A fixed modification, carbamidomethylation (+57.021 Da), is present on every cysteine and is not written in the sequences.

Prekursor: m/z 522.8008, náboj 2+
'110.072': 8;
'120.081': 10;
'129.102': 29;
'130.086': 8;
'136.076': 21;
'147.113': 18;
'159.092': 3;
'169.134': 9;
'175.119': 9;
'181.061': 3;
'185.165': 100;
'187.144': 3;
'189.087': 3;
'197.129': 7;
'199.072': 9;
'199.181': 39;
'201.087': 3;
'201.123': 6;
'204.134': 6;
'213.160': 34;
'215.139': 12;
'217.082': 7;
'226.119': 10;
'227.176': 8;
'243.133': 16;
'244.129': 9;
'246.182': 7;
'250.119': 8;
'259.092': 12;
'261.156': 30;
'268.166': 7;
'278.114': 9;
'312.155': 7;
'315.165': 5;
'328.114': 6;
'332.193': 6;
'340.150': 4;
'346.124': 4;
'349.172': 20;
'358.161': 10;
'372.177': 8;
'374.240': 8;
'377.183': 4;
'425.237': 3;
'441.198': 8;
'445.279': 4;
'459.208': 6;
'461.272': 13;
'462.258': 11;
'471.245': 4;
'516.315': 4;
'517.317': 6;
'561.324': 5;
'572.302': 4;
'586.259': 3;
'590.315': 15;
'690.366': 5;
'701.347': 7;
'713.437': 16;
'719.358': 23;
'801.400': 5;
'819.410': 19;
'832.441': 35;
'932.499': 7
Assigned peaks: 147.113: y1 +K | 261.156: y2 +N | 374.240: y3 +L | 461.272: y4 +S | 590.315: y5 +E | 719.358: y6 +E | 832.441: y7 +I | 213.160: b2 +LV | 129.102: y1-H2O | 130.086: y1-NH3 | 244.129: y2-NH3 | 572.302: y5-H2O | 701.347: y6-H2O | 185.165: a2 | 189.087: int ES-CO | 199.072: int ES-H2O | 201.123: int SL | 215.139: int IE-CO | 217.082: int ES | 243.133: int IE | 259.092: int EE | 315.165: int SLN | 328.114: int EES-H2O | 346.124: int EES | 372.177: int IEE | 459.208: int IEES | 471.245: int VIEE
Possible sequences: {"LVIEESLNK": 0.99}
Modifications: none; Monoisotopic mass: 1043.5863 Da; Matched intensity: 57%; Backbone bonds with an ion: 7 of 8; Measured neutral mass: 1043.587 Da; Order taken from the database: L1-V2

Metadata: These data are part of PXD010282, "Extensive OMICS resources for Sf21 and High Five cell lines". The study covers Spodoptera frugiperda and Trichoplusia ni. Sample details: strain: Sf21; material: cells; extract: tryptic peptides, high pH reversed-phase prefractionated; method: MaxQuant Andromeda peak list, HCD FTMS. The digesting enzyme was trypsin. Multiply charged fragments may be listed at their singly charged m/z, since the data were charge-deconvoluted.